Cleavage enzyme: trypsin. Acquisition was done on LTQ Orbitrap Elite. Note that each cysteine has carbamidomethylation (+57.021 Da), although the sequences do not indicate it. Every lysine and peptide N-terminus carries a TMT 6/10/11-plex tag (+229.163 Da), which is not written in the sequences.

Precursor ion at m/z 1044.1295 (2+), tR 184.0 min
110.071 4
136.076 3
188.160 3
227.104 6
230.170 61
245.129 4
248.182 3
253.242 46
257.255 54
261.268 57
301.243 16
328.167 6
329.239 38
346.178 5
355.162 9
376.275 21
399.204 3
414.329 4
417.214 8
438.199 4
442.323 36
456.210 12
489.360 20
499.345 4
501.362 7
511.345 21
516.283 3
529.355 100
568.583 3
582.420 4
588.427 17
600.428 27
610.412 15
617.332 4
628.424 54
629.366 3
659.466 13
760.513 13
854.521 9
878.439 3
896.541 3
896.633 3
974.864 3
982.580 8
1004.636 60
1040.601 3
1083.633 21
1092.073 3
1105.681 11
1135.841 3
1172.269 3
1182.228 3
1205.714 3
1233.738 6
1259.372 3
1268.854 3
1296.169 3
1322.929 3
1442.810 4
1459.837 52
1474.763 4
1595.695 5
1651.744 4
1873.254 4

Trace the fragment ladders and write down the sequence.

With m/z 1044.1295 and charge 2+, the precursor has a neutral mass of 2086.244 Da.

y-ion ladder, read starting at the C-terminus, from H2O plus a proton (19.018):
y1 376.275: +357.257 = K(+229.16)
y2 489.360: +113.085 = L/I
y3 588.427: +99.067 = V
y4 659.466: +71.039 = A
y5 760.513: +101.047 = T
y7 1004.636: +244.123 = a gap (could be F + P, or L/I + M, in either order)
y8 1105.681: +101.045 = T
y9 1233.738: +128.057 = Q
y11 1459.837: +226.099 = a gap (could be E + P, in either order)
Beyond the last y ion, up to the whole peptide (MH+): 627.41 = a gap, not read here

Starting from a proton (1.007), the b series reads from the N-terminus:
b1 329.239: +328.232 = V with the terminal +229.16
b2 442.323: +113.084 = L/I
b3 529.355: +87.032 = S
b4 628.424: +99.069 = V
b6 854.521: +226.097 = a gap (could be E + P, in either order)
b7 982.580: +128.059 = Q
b8 1083.633: +101.053 = T

Together the steps give VLSV<gap 226.097>QT<gap 244.123>TAVLK, with each open stretch written as its mass. Mass does not tell L from I, so L stands for either.

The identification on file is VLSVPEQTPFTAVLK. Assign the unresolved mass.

226.097 Da is PE, whose residues add up to 226.095.
244.123 Da is PF, whose residues add up to 244.121.
Total: 2086.244 Da calculated, 2086.244 Da from the precursor.

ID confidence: 99%
Peak identities: y1 +K = 376.275, y2 +L = 489.360, y3 +V = 588.427, y4 +A = 659.466, y5 +T = 760.513, y7 +PF = 1004.636, y8 +T = 1105.681, y9 +Q = 1233.738, y11 +PE = 1459.837, b1 +V = 329.239, b2 +L = 442.323, b3 +S = 529.355, b4 +V = 628.424, b6 +PE = 854.521, b7 +Q = 982.580, b8 +T = 1083.633, y11-NH3 = 1442.810, b3-H2O = 511.345, b4-H2O = 610.412, a1 = 301.243, a2 = 414.329, a3 = 501.362, a4 = 600.428, int PE = 227.104, int PF = 245.129, int TPF-H2O = 328.167, int TPF = 346.178, int PEQ = 355.162, int PFTA = 417.214, int PEQT = 456.210, int PFTAV = 516.283, int PFTAVL = 629.366, whole tag = 230.170